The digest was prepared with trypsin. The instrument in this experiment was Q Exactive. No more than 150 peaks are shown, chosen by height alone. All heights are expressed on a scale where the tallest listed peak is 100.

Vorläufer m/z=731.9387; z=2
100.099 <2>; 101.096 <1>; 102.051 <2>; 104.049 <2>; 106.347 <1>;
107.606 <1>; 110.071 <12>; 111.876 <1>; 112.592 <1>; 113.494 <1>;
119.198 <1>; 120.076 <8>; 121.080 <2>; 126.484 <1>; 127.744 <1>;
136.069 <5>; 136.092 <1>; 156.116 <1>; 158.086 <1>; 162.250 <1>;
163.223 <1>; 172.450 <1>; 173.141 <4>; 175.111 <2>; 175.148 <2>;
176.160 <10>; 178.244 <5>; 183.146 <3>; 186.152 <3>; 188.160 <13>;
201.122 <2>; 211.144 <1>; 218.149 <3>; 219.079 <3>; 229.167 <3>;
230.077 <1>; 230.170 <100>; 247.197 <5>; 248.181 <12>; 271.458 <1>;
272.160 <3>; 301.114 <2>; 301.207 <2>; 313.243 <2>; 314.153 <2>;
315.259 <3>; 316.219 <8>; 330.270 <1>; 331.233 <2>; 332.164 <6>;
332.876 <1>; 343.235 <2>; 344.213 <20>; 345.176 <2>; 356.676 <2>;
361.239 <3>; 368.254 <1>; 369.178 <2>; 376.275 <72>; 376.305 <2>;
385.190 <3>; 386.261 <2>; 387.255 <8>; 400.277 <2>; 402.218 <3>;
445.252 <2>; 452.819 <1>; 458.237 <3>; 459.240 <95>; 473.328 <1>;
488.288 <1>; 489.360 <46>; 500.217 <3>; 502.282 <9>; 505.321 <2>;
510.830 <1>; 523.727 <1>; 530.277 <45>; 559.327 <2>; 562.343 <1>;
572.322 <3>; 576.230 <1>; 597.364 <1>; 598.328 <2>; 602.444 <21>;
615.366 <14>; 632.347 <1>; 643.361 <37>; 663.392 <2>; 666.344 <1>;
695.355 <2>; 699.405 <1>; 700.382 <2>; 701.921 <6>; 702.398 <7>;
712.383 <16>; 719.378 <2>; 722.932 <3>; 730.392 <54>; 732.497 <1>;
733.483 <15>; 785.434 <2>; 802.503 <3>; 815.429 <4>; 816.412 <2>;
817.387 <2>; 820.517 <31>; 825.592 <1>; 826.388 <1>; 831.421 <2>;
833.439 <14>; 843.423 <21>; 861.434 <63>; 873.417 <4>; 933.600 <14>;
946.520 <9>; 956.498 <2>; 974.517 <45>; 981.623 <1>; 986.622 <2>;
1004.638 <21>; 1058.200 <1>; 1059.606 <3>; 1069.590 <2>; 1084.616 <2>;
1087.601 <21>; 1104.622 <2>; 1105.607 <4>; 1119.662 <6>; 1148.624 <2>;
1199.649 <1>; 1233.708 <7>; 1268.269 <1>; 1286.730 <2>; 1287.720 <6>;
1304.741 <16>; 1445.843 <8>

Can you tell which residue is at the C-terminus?
Lysine (K)

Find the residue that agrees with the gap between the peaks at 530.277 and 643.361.
Measured gap 113.084 versus residue mass 113.084: a match to leucine or isoleucine (L/I).

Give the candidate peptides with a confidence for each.
[TMT6plex]-NDALSMIIK[TMT6plex]
Reliability: 0.99

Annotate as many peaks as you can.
[(201.122, "internal LS"), (219.079, "internal SM"), (230.170, "whole tag"), (272.160, "internal ALS"), (314.153, "internal LSM-H2O"), (316.219, "a1"), (332.164, "internal LSM"), (344.213, "b1"), (376.275, "y1"), (459.240, "b2"), (489.360, "y2"), (502.282, "a3"), (530.277, "b3"), (602.444, "y3"), (615.366, "a4"), (643.361, "b4"), (712.383, "b5-H2O"), (722.932, "parent-H2O 2+"), (802.503, "y5-H2O"), (820.517, "y5"), (833.439, "a6"), (843.423, "b6-H2O"), (861.434, "b6"), (933.600, "y6"), (946.520, "a7"), (956.498, "b7-H2O"), (974.517, "b7"), (986.622, "y7-H2O"), (1004.638, "y7"), (1059.606, "a8"), (1069.590, "b8-H2O"), (1087.601, "b8"), (1119.662, "y8")]

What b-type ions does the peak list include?
b1, b2, b3, b4, b6, b7 and b8.

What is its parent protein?
Ubiquitin carboxyl-terminal hydrolase 9X (USP9X, Q93008), residues 304 to 312 (other genes whose proteins hold it: 1).

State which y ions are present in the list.
y1, y2, y3, y5, y6, y7 and y8.

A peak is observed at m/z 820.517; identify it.
It is y5 at m/z 820.517: the last 5 residues (SMIIK), charge 1+.